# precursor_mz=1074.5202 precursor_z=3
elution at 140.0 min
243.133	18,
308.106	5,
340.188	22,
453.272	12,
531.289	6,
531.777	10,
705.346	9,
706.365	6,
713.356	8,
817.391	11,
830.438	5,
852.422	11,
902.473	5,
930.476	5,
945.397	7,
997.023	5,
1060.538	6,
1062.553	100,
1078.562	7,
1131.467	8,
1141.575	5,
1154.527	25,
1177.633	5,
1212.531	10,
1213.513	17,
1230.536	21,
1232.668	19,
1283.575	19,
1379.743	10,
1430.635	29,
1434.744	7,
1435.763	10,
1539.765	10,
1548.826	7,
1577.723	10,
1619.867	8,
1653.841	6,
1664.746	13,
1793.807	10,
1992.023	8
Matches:
  QNSGATAEADWVPLELC(+57.02)FGIPLFSSELNR, 90%
Elemental formula: C143H217N37O46S
Monoisotopic mass: 3220.5499 Da
Mass error: -3.5 ppm
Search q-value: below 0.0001
Protein match: Protein FAM91A1 isoform X7 (LOC103158860, A0A9J7GJ86)
Organism: Cricetulus griseus
Observed mass: 3220.539 Da
Peak labels: y4 (531.29); y6 (705.35); y7 (852.42); y9 (1062.55); y9^2 (531.78); y11 (1232.67); y12 (1379.74); y13 (1539.77); y17 (1992.02); b10 (945.40); b11 (1131.47); b12 (1230.54); b12-H2O (1212.53); b12-NH3 (1213.51); internal C(+57.02)F (308.11); internal PLE (340.19); internal PLEL (453.27)
Probably mixed in: IEIESFFEGEDFSETLTR (2+, m/z 1074.99): b2 (243.13); y10 (1154.53); y11 (1283.58); y12 (1430.64); y14 (1664.75)

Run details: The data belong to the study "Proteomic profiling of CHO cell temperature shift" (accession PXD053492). The sample comes from Cricetulus griseus. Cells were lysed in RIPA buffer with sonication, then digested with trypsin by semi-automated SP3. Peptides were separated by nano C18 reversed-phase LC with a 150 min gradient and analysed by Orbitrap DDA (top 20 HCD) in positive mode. The sample: strain: CHO-K1 (monoclonal antibody producing); material: cells; medium: SFM-II; treatment: 37 °C (no shift). Digestion of the proteins employed trypsin. The measurements used Orbitrap Eclipse as the mass spectrometer and HCD for fragmentation.